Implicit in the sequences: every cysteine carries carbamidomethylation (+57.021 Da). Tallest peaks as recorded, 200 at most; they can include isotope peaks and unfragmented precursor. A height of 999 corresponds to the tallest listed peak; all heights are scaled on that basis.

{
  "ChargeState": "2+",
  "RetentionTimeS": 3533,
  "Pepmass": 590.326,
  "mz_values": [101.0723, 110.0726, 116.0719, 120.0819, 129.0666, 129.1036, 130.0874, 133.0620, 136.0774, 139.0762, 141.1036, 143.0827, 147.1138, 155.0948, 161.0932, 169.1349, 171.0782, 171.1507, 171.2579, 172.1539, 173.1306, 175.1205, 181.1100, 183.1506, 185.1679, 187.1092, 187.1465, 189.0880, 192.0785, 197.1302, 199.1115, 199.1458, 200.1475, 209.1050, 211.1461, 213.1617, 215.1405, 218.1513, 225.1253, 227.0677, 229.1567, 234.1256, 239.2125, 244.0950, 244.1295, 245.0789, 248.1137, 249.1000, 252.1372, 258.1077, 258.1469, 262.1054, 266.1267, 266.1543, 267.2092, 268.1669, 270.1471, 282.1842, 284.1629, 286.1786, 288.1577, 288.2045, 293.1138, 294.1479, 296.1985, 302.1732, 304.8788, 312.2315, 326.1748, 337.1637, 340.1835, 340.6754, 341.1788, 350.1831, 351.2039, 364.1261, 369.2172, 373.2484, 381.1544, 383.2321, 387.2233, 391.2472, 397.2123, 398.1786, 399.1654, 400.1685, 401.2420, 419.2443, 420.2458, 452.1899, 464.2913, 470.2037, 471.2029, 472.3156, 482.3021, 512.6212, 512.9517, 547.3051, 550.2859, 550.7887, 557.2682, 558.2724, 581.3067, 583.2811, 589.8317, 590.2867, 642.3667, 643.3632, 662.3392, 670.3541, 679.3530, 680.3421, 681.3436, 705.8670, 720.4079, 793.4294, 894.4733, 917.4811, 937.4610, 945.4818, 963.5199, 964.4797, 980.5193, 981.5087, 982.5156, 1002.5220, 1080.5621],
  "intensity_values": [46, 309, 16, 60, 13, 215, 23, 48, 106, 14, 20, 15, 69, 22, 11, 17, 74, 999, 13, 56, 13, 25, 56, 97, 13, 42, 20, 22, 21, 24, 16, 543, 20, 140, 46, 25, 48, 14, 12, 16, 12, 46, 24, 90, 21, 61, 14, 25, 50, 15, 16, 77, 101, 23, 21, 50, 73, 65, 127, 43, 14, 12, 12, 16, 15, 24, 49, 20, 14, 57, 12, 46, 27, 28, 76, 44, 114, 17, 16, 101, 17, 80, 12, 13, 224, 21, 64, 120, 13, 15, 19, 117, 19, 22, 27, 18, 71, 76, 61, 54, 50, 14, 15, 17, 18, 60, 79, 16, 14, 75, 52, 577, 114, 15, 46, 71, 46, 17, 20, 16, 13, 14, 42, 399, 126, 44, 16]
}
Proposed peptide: VVSTLPIAHQD (prob. 99%)
Formula: C52H86N14O17
Intensity explained: 69%
Cleavages seen: 7 of 10
Protein: Immunoglobulin heavy constant mu (IGHM, G1THZ6)
Position in protein: 192-202
Observed mass: 1178.637 Da
Termini: one end was not made by the enzyme
Interpreted peaks: y2 (262.1054) | y3 (399.1654) | y4 (470.2037) | y6 (680.3421) | y6^2 (340.6754) | y7 (793.4294) | y8 (894.4733) | y9 (981.5087) | b2 (199.1458) | b3 (286.1786) | b4 (387.2233) | y2-H2O (244.0950) | y2-NH3 (245.0789) | y3-H2O (381.1544) | y4-H2O (452.1899) | y9-NH3 (964.4797) | b3-H2O (268.1669) | b4-H2O (369.2172) | b5-H2O (482.3021) | a2 (171.1507) | internal ST-CO (161.0932) | internal ST-H2O (171.0782) | internal AH-CO (181.1100) | internal LP-CO (183.1506) | internal VS (187.1092) | internal TL-CO (187.1465) | internal ST (189.0880) | internal TL-H2O (197.1302) | internal AH (209.1050) | internal LP (211.1461) | internal TL (215.1405) | internal HQ (266.1267) | internal VST-H2O (270.1471) | internal PIA (282.1842) | internal STL-H2O (284.1629) | internal VST (288.1577) | internal STL (302.1732) | internal AHQ (337.1637) | internal VSTL (401.2420) | internal PIAH (419.2443) | internal PIAHQ (547.3051) | imm. Q (101.0723) | imm. H (110.0726) | a2+i (172.1539) | b2+i (200.1475) | y6^2+i (341.1788) | y3+i (400.1685) | internal PIAH+i (420.2458) | y4+i (471.2029) | y6+i (681.3436) | y9+i (982.5156)

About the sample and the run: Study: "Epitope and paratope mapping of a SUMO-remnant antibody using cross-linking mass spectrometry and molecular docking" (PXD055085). Sample source (organism): Oryctolagus sp. 'Rabbit_OD'. The proteins underwent trypsin digestion.